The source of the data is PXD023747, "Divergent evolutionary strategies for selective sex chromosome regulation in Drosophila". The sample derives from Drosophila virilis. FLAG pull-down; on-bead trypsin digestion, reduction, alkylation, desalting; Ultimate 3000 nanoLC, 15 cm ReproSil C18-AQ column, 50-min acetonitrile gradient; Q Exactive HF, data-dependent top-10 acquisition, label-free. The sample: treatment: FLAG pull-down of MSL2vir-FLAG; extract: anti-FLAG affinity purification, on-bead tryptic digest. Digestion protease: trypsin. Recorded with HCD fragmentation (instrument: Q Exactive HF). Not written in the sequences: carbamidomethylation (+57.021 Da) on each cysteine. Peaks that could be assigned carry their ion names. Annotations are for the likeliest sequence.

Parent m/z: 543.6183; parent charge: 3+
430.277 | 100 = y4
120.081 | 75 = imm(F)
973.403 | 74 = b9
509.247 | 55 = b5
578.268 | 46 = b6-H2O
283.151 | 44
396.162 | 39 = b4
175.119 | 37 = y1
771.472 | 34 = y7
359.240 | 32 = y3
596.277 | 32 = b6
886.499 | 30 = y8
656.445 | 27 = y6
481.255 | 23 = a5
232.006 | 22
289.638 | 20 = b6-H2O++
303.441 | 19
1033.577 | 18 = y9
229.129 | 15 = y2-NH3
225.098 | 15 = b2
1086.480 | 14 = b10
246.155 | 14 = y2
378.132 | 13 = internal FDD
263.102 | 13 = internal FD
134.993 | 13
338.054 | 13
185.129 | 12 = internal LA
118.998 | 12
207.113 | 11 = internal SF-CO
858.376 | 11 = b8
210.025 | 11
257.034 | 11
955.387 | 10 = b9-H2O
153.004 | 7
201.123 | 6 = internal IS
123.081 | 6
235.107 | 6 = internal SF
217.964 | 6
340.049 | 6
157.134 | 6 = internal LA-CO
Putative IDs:
  HSGNISFDDILAIAR, confident
PTMs: none; Bond coverage: 12 of 14; From protein: Large ribosomal subunit protein uL11 (Dvir\GJ20445, B4LP07); Protein's organism: Drosophila virilis